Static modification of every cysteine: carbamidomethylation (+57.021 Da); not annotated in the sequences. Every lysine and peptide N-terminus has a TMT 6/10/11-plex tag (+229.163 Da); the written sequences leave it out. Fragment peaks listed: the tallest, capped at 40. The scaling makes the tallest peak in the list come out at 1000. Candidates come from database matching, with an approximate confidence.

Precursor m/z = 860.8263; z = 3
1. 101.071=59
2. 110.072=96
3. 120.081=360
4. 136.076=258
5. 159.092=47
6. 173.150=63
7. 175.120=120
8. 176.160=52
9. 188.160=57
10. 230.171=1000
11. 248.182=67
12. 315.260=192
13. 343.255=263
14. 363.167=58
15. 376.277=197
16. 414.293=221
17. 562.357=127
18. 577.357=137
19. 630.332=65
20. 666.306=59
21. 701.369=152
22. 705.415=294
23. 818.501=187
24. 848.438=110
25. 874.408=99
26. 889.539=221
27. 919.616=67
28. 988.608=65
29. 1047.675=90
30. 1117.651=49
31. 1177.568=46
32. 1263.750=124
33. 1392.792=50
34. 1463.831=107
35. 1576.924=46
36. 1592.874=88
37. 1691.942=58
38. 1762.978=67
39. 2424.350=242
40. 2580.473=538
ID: IAYQLAVEAESEQKWK
Assignment confidence: secure
Modified residues: only the fixed ones
Monoisotopic mass: 2579.4568 Da
Explained intensity: 74%
Cleavages seen: 14 of 15
Source protein: Coatomer subunit beta' (COPB2, P35606)
Protein's organism: Homo sapiens
Measured neutral mass: 2579.457 Da
Order taken from the database: S11-E12
What each peak is: 101.071 is immonium Q, 136.076 is immonium Y, 159.092 is immonium W, 230.171 is cleaved tag, 315.260 is a(1), 343.255 is b(1), 363.167 is int(AYQ), 376.277 is y(1), 414.293 is b(2), 562.357 is y(2), 577.357 is b(3), 705.415 is b(4), 818.501 is b(5), 889.539 is b(6), 919.616 is y(3), 988.608 is b(7), 1047.675 is y(4), 1117.651 is b(8), 1263.750 is y(6), 1392.792 is y(7), 1463.831 is y(8), 1592.874 is y(9), 1691.942 is y(10), 1762.978 is y(11), 2580.473 is parent

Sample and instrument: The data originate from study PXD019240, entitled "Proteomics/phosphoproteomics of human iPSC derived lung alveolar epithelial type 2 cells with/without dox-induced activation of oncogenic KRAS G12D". The material is from Homo sapiens. The sample: strain: iPSC line with NKX2-1 GFP and SFTPC tdTomato reporters; material: iPSC-derived alveolar epithelial type 2 cells; genotype: doxycycline-inducible KRAS G12D in AAVS1; extract: whole proteome; tmt mix: doxycycline vs vehicle. The proteins underwent trypsin digestion. Instrument used: Q Exactive HF-X. Peaks come from MaxQuant's processed lists, in which most multiply charged fragments are given as 1+.